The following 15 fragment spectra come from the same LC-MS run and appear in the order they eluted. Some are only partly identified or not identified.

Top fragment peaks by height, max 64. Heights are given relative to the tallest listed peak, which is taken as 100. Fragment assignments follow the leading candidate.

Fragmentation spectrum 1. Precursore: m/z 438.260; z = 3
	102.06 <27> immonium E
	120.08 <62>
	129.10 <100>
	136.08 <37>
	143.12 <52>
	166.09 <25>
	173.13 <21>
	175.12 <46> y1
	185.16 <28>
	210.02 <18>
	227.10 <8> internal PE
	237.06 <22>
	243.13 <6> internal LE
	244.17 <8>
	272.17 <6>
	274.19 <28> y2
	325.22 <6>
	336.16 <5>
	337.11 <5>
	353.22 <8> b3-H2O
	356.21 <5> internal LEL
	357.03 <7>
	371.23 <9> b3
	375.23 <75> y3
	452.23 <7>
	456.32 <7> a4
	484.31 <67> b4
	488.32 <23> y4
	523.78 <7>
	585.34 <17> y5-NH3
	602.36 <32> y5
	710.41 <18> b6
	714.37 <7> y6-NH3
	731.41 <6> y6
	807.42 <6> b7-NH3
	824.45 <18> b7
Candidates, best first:
  KLELPENLTVR via the M+1 peak - very high
Protein match: Probable phosphoribosylformylglycinamidine synthase (pfas-1, Q19311) | Order not fixed by the main ion series: K1-E3

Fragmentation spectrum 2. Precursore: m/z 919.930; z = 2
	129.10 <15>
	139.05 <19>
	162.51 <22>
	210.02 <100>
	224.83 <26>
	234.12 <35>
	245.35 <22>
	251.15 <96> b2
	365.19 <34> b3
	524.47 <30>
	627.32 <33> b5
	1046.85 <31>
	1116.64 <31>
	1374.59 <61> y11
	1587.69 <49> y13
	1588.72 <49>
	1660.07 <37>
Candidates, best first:
  IHNVYMSNVEEEFAR via the M+1 peak - high
Protein match: CCR4-NOT transcription complex subunit 7 (ccf-1, Q17345) | Order not fixed by the main ion series: I1-H2, M6-R15

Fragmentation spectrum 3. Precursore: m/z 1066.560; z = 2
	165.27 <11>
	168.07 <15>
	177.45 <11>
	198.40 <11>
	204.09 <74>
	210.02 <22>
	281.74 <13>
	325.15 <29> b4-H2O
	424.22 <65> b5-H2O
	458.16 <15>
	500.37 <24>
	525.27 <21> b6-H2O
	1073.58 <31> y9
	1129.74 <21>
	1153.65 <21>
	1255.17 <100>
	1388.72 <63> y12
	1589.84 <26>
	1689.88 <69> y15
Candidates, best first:
  SGPTVTTVESVEQLEELKGK via the M+1 peak - low

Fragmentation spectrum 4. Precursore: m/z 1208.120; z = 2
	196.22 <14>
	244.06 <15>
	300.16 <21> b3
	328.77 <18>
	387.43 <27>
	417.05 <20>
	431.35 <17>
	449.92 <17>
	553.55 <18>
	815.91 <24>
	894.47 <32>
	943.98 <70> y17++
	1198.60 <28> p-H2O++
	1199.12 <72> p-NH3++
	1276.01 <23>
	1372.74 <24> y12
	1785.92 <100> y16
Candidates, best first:
  EAVVETPNTTWSDIGGLQNVKR via the M+1 peak - low

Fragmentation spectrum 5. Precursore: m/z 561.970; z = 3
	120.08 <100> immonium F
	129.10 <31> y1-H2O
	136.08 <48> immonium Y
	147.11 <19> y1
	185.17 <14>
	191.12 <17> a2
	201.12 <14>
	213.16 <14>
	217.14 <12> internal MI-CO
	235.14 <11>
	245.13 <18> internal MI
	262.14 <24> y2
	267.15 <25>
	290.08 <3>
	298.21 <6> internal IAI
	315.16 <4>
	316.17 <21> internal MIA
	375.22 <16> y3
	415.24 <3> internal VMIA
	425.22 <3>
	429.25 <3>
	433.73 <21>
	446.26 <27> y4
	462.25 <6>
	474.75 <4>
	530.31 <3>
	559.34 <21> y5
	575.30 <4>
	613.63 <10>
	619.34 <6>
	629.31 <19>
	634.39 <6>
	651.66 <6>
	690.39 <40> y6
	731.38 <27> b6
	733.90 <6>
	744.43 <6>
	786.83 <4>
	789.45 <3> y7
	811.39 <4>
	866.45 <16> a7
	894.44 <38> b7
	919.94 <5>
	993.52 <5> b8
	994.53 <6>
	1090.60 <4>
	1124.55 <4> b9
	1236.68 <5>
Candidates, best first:
  AFLRENYVMIAIDK via the M+1 peak - very high
Protein match: ATP-dependent RNA helicase glh-1 (glh-1, P34689) | Order not fixed by the main ion series: A1-N6

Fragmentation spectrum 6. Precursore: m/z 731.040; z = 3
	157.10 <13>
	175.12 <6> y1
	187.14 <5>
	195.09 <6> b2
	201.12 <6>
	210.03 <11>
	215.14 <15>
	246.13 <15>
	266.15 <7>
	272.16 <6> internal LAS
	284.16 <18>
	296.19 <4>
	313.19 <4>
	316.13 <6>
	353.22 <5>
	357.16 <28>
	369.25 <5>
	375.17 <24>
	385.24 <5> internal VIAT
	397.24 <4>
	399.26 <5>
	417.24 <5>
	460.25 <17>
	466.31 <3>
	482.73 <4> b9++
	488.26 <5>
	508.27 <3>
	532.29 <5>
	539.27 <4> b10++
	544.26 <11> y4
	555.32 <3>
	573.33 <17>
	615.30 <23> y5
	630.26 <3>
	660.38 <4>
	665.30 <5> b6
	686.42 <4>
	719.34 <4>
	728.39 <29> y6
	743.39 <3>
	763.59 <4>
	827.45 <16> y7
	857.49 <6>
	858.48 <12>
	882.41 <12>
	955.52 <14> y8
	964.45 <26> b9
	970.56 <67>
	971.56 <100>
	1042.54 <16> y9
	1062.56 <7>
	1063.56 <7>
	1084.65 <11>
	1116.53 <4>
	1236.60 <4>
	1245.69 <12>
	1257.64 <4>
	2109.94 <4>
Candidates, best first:
  GHNQEVALDLASQVIATHMR via the M+1 peak - very high
Protein match: Non-structural maintenance of chromosomes element 4 (CELE_F14H3.6, O45367) | Order not fixed by the main ion series: G1-H2, N3-V6, A7-D9, T17-M19

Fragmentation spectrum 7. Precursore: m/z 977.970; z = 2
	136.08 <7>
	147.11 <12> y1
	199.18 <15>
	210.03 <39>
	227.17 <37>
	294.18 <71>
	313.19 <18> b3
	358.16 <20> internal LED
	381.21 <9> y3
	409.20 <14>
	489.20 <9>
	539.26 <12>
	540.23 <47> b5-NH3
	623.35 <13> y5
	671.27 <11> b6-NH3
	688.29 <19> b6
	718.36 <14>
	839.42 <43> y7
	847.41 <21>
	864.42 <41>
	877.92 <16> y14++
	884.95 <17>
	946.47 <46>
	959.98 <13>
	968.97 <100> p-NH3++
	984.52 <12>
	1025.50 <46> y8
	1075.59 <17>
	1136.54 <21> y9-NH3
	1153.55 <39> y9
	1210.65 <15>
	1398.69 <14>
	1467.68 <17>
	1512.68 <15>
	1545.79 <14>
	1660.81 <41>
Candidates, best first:
  QALEDMIQWSENKFSK via the M+1 peak - very high
Protein match: T-complex protein 1 subunit gamma (cct-3, Q9N4J8) | Order not fixed by the main ion series: Q1-A2, E4-M6, S10-E11, N12-K13, F14-S15

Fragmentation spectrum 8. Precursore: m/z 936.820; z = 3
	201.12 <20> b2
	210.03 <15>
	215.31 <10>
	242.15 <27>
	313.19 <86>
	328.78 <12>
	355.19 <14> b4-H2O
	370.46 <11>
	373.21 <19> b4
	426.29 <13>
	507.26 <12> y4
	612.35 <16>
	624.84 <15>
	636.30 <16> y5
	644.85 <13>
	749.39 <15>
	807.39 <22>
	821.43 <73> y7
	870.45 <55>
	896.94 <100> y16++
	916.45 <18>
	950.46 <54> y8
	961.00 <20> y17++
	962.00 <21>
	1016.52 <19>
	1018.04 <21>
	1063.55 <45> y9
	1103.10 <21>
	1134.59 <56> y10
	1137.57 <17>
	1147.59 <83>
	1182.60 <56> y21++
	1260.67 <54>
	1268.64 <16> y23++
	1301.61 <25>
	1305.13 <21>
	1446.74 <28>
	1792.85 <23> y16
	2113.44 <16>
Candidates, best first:
  SIATAC(cam)GILKPGEDFIALEGKEFNAR via the M+1 peak - high
Protein match: Calcium-transporting ATPase (mca-3, O76832) | Order not fixed by the main ion series: S1-I2, C6-L9, P11-I16, G20-K21, F23-R26

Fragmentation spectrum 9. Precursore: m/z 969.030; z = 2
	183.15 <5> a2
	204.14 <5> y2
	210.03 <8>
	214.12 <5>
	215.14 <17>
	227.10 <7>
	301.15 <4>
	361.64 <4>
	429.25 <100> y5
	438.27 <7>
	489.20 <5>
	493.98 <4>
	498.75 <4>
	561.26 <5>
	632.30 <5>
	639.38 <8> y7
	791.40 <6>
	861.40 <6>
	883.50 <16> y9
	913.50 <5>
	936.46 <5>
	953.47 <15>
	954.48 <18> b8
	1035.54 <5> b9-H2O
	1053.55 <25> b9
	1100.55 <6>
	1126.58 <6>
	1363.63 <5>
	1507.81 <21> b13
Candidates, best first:
  LPIGYWHSVPFPIPGAGK via the M+1 peak - high
Protein match: DUF1513 domain-containing protein (CELE_K09E2.3, Q21392) | Order not fixed by the main ion series: L1-S8, P10-F11, P12-I13, P14-A16, G17-K18

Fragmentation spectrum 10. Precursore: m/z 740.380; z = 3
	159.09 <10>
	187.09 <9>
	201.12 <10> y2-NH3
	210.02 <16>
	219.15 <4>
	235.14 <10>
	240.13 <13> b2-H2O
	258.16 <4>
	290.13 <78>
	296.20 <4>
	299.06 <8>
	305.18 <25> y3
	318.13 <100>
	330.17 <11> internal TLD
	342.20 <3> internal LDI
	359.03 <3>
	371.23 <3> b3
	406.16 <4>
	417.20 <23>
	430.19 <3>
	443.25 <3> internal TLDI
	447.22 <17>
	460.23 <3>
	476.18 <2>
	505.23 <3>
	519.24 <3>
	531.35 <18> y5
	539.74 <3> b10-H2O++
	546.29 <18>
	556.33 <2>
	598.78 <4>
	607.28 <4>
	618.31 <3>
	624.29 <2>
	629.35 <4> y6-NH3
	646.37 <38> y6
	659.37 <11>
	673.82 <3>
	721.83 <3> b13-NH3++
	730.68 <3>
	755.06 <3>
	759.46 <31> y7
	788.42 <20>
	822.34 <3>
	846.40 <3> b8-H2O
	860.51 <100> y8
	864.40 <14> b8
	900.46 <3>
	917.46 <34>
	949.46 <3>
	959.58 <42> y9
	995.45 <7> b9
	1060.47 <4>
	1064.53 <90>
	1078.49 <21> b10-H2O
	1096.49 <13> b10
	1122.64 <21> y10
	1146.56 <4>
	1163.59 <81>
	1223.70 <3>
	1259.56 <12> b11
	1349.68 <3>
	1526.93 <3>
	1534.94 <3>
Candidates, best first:
  EKIGGTYDMTYVTLDILSAK via the M+1 peak - very high
Protein match: Transthyretin-like protein 15 (ttr-15, Q22288) | Order not fixed by the main ion series: E1-I3, G4-D8, S18-K20

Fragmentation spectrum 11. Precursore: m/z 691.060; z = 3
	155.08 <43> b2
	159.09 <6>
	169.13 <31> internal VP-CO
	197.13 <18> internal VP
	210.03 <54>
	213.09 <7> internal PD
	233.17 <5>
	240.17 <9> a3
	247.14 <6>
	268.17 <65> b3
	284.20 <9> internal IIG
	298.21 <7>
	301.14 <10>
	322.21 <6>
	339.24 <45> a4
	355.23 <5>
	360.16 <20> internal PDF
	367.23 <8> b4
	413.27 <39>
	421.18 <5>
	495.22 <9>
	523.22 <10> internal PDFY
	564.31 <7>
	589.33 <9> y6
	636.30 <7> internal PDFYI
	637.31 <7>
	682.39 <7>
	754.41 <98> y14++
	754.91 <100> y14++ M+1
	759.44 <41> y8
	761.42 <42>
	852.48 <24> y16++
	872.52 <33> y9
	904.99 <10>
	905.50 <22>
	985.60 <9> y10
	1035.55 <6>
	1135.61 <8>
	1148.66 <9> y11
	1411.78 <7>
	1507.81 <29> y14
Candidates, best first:
  GPLVPVPDFYIIGLAGKGEK via the M+1 peak - high
Protein match: Ubiquitin fusion degradation protein 3 homolog (ufd-3, G5EES6) | Order not fixed by the main ion series: G1-P2, P5-V6, P7-F9, G13-L14, A15-K20

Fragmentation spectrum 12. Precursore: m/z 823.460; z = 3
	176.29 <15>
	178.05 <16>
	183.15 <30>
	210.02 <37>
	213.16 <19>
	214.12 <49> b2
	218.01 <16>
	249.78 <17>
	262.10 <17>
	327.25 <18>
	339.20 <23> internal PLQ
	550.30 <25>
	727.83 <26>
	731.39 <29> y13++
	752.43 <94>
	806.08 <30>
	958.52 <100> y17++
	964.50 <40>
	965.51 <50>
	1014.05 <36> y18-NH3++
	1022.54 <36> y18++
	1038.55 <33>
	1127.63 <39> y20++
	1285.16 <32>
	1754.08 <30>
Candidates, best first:
  VNPLQLVEIC(cam)ISIAQNIATKDK via the M+1 peak - low

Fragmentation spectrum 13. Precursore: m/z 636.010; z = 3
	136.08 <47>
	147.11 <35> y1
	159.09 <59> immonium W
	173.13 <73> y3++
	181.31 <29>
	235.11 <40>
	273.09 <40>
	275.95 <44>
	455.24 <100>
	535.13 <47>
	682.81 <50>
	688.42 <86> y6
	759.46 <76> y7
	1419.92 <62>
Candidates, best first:
  NTLLNWAADFATLEVVK via the M+1 peak - moderate

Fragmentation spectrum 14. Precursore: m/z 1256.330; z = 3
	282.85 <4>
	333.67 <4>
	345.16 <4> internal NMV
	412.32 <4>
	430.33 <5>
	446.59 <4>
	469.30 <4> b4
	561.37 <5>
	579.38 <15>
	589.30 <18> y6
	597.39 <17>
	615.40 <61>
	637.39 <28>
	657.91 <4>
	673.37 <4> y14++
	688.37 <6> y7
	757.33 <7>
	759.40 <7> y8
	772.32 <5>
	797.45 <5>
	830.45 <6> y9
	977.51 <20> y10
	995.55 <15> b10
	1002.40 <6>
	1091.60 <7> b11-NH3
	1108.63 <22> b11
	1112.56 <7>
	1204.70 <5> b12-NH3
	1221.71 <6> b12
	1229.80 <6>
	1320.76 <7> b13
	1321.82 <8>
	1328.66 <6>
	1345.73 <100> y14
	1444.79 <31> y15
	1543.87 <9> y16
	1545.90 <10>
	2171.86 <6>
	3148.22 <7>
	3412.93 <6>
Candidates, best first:
  LLLELGGNNAIIVN(deam)EDADLNMVVPATVFAAVGTAGQR - low
  LLLELGGNNAIIVNEDADLN(deam)MVVPATVFAAVGTAGQR - very low
  LLLELGGNNAIIVNEDADLNMVVPATVFAAVGTAGQR via the M+1 peak - very low
Protein match: Putative aldehyde dehydrogenase family 7 member A1 homolog (alh-9, P46562)

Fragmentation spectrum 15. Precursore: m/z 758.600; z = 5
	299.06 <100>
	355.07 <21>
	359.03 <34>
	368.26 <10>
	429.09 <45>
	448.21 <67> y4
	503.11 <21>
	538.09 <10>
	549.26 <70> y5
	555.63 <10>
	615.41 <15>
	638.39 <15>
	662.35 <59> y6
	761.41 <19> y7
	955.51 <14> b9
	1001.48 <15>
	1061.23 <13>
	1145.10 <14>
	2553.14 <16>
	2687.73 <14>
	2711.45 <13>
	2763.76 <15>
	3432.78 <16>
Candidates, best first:
  ALNALC(cam)AQLMTELADALEVLDTDKSVGAIVITGSER via the M+1 peak - low

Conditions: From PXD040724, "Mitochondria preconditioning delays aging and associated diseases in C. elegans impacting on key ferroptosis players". Organism(s): Caenorhabditis elegans. The sample: material: whole worms; extract: tryptic digest of worm lysate. Proteins were digested with trypsin. Note that the instrument was Q Exactive.